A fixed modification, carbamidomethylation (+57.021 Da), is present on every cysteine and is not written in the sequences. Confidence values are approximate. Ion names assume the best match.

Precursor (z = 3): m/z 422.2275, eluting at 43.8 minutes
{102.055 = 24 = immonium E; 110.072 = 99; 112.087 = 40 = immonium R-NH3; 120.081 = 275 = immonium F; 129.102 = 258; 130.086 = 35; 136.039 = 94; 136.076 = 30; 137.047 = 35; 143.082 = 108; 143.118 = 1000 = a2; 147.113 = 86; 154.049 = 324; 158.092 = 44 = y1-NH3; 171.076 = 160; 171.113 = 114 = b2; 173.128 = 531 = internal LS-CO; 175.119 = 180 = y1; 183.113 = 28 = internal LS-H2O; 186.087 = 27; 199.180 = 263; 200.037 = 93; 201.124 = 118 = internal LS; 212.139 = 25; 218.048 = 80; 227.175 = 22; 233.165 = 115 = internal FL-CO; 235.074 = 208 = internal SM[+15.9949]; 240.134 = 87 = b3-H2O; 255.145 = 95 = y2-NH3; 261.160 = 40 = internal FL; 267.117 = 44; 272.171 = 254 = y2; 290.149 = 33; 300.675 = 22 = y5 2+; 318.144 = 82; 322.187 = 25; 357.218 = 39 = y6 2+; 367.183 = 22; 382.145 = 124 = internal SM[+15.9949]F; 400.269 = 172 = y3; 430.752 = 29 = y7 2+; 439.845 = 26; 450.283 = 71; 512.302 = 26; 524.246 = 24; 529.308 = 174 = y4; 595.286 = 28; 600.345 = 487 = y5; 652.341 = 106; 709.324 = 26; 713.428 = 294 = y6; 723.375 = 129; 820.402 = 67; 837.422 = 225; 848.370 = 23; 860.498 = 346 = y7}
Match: GLSM[+15.9949]FLAEKPR, 0.50; alternatively GLSM[+15.9949]FIAEKPR, 0.50
I/L variants: identical fragment masses.

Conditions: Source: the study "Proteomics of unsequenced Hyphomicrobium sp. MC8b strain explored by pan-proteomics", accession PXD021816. Sample: Hyphomicrobium sp. MC8b. Cell pellets lysed in LDS buffer with bead beating; short SDS-PAGE, single gel band in-gel trypsin digestion; nanoLC C18 90-min gradient on Q Exactive HF, Top20 data-dependent HCD, label-free quantification. The sample: strain: MC8b; material: cells; medium: mineral minimal medium; time: exponential phase; genome: PRJEB40967. Protease for the digest: trypsin. MS/MS acquired on Q Exactive HF.